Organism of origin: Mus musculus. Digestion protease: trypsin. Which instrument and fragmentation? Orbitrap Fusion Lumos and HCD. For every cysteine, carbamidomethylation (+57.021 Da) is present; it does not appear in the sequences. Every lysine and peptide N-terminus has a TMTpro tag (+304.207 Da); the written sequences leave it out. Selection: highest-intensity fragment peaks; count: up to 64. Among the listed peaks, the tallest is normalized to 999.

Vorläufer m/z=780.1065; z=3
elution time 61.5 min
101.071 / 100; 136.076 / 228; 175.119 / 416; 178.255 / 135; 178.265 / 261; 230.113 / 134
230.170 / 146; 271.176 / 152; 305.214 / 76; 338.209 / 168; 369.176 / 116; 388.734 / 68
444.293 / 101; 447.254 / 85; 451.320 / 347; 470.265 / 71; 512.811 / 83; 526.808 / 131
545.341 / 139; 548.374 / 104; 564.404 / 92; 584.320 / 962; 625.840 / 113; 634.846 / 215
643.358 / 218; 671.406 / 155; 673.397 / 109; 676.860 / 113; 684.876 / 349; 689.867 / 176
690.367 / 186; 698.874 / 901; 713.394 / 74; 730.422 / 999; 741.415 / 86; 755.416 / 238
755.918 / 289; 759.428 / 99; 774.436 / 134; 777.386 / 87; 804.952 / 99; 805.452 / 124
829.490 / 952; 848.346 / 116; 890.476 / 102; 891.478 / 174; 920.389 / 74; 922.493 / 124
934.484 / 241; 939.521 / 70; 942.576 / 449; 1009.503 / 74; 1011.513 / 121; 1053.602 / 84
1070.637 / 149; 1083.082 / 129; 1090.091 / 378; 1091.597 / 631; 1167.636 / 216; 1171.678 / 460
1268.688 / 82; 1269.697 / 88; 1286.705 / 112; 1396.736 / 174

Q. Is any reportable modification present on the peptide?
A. Modifications to report: none.

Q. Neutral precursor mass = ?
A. M = (m/z − 1.00728) × 3 = 2337.298 Da.

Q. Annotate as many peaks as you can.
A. 101.071: Q immonium, 136.076: Y immonium, 175.119: y1, 230.113: TQ internal, 271.176: y2-NH3, 305.214: tag ion, 338.209: b3++, 388.734: b4++, 444.293: y4, 470.265: b5++, 526.808: b6++, 545.341: y5, 584.320: b7++, 625.840: b8-H2O++, 634.846: b8++, 673.397: y6, 689.867: b9-H2O++, 690.367: b9-NH3++, 698.874: b9++, 713.394: y7-NH3, 730.422: y7, 755.416: b10++, 755.918: b10++ isotope, 759.428: b4-NH3, 774.436: prec-NH3+++, 804.952: b11++, 805.452: b11++ isotope, 829.490: y8, 922.493: b5-NH3, 939.521: b5, 942.576: y9, 1053.602: y10-NH3, 1070.637: y10, 1167.636: b7, 1171.678: y11, 1268.688: b8, 1269.697: b8 isotope, 1286.705: y12, 1396.736: b9

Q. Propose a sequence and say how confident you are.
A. {"VRDTYLDTQIVGQTGVIR": "firm, 99%"}

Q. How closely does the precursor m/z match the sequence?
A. Calculated m/z: 780.1065; error: 0.0 ppm.

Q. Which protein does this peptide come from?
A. Transcription elongation factor SPT5 (Supt5h, O55201), residues 982 to 999.